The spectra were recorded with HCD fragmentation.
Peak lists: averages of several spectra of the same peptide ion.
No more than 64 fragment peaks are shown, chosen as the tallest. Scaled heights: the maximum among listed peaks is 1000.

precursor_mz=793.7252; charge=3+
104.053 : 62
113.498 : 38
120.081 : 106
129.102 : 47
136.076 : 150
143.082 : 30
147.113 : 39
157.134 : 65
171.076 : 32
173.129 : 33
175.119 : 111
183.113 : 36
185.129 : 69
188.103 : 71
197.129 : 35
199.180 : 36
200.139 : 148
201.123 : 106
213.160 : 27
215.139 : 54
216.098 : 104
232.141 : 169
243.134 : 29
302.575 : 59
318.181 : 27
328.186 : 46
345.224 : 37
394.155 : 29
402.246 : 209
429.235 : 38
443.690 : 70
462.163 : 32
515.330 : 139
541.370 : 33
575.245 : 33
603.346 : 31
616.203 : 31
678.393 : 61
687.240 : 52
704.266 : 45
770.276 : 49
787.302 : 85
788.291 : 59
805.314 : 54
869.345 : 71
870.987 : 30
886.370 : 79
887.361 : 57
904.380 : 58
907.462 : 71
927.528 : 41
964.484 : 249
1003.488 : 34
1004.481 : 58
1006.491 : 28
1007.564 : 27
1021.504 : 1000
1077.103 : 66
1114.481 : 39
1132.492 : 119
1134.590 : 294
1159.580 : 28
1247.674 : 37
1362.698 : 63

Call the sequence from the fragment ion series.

With a charge of 3+, the precursor at m/z 793.7252 amounts to 2378.154 Da as a neutral molecule.

Reading the y ions from the C-terminus, with water plus a proton (19.018) as the start:
y1 175.119: +156.101 = R
y2 232.141: +57.022 = G
y3 345.224: +113.083 = L/I
y4 402.246: +57.022 = G
y5 515.330: +113.084 = L/I
y6 678.393: +163.063 = Y
y8 907.462: +229.069 = perhaps D + N (order unknown)
y9 964.484: +57.022 = G
y10 1021.504: +57.020 = G
y11 1134.590: +113.086 = L/I
y12 1247.674: +113.084 = L/I
y13 1362.698: +115.024 = D
The last y ion falls 1016.46 short of MH+, which corresponds to an unread stretch

The b series goes from the N-terminus, and its starting value is a proton (1.007):
b2 216.098: +215.091 = perhaps N + T, or Q + S (order unknown)
b4 462.163: +246.065 = perhaps D + M (order unknown)
b(n) 704.266: +242.103 = perhaps N + Q (order unknown)
b(n) 805.314: +101.048 = T
b(n) 904.380: +99.066 = V
b(n) 1132.492: +228.112 = perhaps D + L/I, or E + V, or M + P (order unknown)

Given the precursor mass, the b ion at 904.380 and the y ion at 1362.698 break bonds that are 113.09 apart: L/I

Reading, N- to C-terminus: [215.091][246.065][242.103]TVLDLLGG[229.069]YLGLGR (unresolved stretches are given as masses). Mass does not tell L from I, so L stands for either.

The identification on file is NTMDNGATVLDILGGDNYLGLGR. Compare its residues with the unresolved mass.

NT accounts for the 215.091 gap (calc. 215.091).
MD accounts for the 246.065 gap (calc. 246.067).
NGA accounts for the 242.103 gap (calc. 242.102).
DN accounts for the 229.069 gap (calc. 229.070).
The peptide's calculated mass is 2378.154 Da.

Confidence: firm
Annotation: y10+ = 1021.504; y11+ = 1134.590; y9+ = 964.484; y4+ = 402.246; y2+ = 232.141; immonium Y = 136.076; y5+ = 515.330; b11+ = 1132.492; y1+ = 175.119; internal TV = 201.123; b2+ = 216.098; b8-H2O+ = 787.302; b9-H2O+ = 886.370; y8+ = 907.462; a2+ = 188.103; y13+ = 1362.698; immonium M = 104.053; y6+ = 678.393; b8-NH3+ = 788.291; b9+ = 904.380; y10-NH3+ = 1004.481; b9-NH3+ = 887.361; b8+ = 805.314; b7-NH3+ = 687.240; internal VLD = 328.186; b7+ = 704.266; b11-H2O+ = 1114.481; internal TVLD = 429.235; y3+ = 345.224; y12+ = 1247.674; internal TV-H2O = 183.113; y10-H2O+ = 1003.488; internal TV-CO = 173.129; b4+ = 462.163; b6-NH3+ = 616.203; internal VL = 213.160